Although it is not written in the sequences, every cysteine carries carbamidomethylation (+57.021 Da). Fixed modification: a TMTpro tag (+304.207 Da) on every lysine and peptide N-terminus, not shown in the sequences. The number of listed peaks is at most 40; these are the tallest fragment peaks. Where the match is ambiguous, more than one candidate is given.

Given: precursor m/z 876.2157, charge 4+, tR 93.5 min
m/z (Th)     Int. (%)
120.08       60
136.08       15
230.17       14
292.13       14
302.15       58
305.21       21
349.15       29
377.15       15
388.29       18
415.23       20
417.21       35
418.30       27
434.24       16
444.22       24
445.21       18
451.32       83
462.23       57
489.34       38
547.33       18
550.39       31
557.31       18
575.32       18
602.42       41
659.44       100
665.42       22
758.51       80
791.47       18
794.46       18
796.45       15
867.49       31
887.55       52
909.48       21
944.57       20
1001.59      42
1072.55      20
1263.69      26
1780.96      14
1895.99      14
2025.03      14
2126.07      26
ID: LAIGVEGGFDLTEDKFEYDEDVK
Probability: 99%
Modifications: only the fixed ones | Elemental formula: C140[13C]21H248N28[15N]6O51 | Calculated mass: 3500.8384 Da | Precursor mass error: -1.4 ppm | Intensity explained: 65% | Bond coverage: 19 of 22 | Protein match: Ubiquitin carboxyl-terminal hydrolase (Usp5, A6ILL7) | Taxon: Rattus norvegicus | Residues the ladder does not order: F9-D10, K15-E17
Explained peaks: 451.32 y1; 550.39 y2; 665.42 y3; 794.46 y4; 909.48 y5; 1072.55 y6; 1780.96 y9; 1895.99 y10; 2025.03 y11; 2126.07 y12; 418.30 b1; 489.34 b2; 602.42 b3; 659.44 b4; 758.51 b5; 887.55 b6; 944.57 b7; 1001.59 b8; 1263.69 b10; 377.15 internal GGFD; 120.08 F immonium; 136.08 Y immonium; 305.21 cleaved tag

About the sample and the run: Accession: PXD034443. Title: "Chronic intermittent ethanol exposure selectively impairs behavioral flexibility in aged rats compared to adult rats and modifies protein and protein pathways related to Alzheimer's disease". The sample was sourced from Rattus norvegicus. Digestion of the proteins employed trypsin. Tandem mass spectra were obtained on Q Exactive HF.